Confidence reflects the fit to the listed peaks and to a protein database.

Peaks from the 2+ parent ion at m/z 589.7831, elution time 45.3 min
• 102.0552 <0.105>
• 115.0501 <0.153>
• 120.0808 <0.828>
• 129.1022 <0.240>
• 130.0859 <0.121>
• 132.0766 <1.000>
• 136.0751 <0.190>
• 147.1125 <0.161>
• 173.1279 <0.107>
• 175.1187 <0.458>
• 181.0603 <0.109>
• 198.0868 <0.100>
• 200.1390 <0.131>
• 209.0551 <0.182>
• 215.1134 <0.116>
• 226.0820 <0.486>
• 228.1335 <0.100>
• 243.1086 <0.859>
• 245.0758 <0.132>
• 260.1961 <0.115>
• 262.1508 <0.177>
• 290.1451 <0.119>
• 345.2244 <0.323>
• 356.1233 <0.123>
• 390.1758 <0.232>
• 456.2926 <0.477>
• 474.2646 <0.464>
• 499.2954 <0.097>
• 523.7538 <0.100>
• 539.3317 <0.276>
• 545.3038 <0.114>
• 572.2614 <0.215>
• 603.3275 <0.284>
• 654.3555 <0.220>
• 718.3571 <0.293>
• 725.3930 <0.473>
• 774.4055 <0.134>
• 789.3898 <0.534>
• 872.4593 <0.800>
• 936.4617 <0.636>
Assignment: NQFADM[Oxidation]PALR
Conf.: secure, 99%
Chemical formula: C50H79N15O16S
Intensity explained: 60%
Bonds covered: 6 of 9
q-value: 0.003
Residues the ladder does not order: N1-Q2, P7-L9
Peak identities: imm. F at 120.0808, y1 at 175.1187, a2 at 215.1134, b2-NH3 at 226.0820, b2 at 243.1086, b3 at 390.1758, y4 at 456.2926, y9-H2O 2+ at 523.7538, y5-CH4SO at 539.3317, y5 at 603.3275, y6-CH4SO at 654.3555, y6 at 718.3571, y7-CH4SO at 725.3930, y7 at 789.3898, y8-CH4SO at 872.4593, y8 at 936.4617

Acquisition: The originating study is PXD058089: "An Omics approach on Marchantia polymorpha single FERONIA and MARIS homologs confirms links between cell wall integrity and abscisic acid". The sample under study is from Marchantia polymorpha. enzyme=trypsin. These are HCD spectra acquired on Q Exactive Plus.